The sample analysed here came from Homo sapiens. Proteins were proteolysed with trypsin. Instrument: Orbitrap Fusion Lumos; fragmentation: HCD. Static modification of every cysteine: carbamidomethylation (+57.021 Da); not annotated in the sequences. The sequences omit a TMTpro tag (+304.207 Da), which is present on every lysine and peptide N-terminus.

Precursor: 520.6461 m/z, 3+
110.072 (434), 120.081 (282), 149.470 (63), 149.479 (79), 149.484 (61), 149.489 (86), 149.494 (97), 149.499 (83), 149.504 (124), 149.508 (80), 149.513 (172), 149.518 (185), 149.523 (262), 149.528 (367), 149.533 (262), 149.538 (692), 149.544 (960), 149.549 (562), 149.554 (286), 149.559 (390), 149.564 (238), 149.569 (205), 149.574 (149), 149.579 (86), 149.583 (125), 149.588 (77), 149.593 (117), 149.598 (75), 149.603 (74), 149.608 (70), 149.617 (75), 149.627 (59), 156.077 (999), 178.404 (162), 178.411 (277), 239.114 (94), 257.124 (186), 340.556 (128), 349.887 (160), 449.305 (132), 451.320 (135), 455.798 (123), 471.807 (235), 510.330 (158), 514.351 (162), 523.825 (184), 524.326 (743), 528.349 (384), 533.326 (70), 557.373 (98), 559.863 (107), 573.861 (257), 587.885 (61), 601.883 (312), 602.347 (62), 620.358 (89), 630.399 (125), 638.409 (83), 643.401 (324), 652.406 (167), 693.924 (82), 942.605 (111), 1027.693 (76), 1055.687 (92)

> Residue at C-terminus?
H, histidine.

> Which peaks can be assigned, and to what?
156.077 y1 +H; 257.124 y2 +T; 942.605 b6; 471.807 b6++; 1055.687 b7 +I; 528.349 b7++; 601.883 b8++ +F; 652.406 b9++ +T; 239.114 y2-H2O; 557.373 b2-NH3; 643.401 b9-H2O++; 693.924 b10-H2O++; 1027.693 a7; 110.072 immonium H; 120.081 immonium F

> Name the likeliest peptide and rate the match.
RLPVATIFTTH
Est. probability: 0.98